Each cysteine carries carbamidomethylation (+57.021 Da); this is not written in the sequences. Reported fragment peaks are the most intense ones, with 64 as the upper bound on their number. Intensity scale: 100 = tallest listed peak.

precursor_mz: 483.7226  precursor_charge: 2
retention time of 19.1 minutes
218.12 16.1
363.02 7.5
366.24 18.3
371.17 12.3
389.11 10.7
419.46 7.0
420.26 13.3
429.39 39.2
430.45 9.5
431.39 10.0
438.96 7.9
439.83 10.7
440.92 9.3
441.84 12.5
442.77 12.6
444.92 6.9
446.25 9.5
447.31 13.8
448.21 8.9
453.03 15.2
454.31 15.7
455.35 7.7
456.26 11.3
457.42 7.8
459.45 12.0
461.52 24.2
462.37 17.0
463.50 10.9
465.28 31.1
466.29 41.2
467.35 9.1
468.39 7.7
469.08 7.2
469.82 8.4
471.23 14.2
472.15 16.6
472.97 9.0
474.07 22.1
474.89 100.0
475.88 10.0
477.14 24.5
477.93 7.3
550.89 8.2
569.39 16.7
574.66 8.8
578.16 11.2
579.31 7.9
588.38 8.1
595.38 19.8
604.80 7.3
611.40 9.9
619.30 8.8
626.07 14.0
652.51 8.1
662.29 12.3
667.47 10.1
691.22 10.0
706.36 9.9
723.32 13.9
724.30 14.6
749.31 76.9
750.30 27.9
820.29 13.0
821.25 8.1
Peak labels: y3 +LEK = 389.11; y5 +CI = 662.29; y6 +S = 749.31; b2 +GC = 218.12; b4 +SC = 465.28; b5 +I = 578.16; b6 +L = 691.22; b7 +E = 820.29; prec-H2O(2+) = 474.89; y6 13C = 750.30; b7 13C = 821.25
ID: GCSCILEK
Conf.: 0.99
Could also be: nothing close
Calculated mass: 965.4310 Da
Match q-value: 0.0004
Protein match: Solute carrier organic anion transporter family member 4A1 (Slco4a1, Q8K078)
Position in protein: 552-559
Species: Mus musculus

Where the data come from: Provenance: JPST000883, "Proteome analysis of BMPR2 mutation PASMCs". Source organism: Mus musculus. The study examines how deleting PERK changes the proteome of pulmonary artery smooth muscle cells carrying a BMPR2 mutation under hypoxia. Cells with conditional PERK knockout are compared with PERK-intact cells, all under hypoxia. The protease here was trypsin. The peptides were measured on Orbitrap Fusion ETD. Fragment tolerance: 0.5 m/z.